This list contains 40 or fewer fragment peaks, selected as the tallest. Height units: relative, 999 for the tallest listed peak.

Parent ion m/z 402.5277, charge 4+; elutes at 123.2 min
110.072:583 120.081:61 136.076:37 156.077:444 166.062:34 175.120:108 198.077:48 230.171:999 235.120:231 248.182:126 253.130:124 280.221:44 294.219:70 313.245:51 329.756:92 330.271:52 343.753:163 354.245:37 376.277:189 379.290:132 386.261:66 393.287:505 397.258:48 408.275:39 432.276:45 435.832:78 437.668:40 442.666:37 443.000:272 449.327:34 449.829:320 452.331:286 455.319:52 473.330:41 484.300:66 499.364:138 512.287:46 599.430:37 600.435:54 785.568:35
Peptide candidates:
  (tmt)-K(tmt)VVIVK(tmt)PH 99%
Chemical formula: C68[13C]12H138N15[15N]3O15 | Theoretical neutral mass: 1606.0903 Da | Precursor error: -5.3 ppm | Share of listed intensity explained: 67% | Backbone bonds with an ion: 7 of 7 | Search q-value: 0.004 | Neutral mass: 1606.082 Da
Fragment matches:
110.072 583 immonium H
120.081 61 ?
136.076 37 ?
156.077 444 y1
166.062 34 ?
175.120 108 ?
198.077 48 ?
230.171 999 cleaved tag
235.120 231 y2-H2O
248.182 126 ?
253.130 124 y2
280.221 44 ?
294.219 70 b1++
313.245 51 ?
329.756 92 ?
330.271 52 ?
343.753 163 b2++
354.245 37 ?
376.277 189 ?
379.290 132 ?
386.261 66 ?
393.287 505 b3++
397.258 48 ?
408.275 39 ?
432.276 45 ?
435.832 78 ?
437.668 40 ?
442.666 37 ?
443.000 272 ?
449.327 34 ?
449.829 320 b4++
452.331 286 b6+++
455.319 52 int. K(tmt)P
473.330 41 ?
484.300 66 ?
499.364 138 b5++
512.287 46 ?
599.430 37 ?
600.435 54 ?
785.568 35 b3

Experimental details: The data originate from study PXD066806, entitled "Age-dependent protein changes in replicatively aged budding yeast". The origin of the sample is Saccharomyces cerevisiae. The protein sample was treated with trypsin for digestion. The data come from Q Exactive.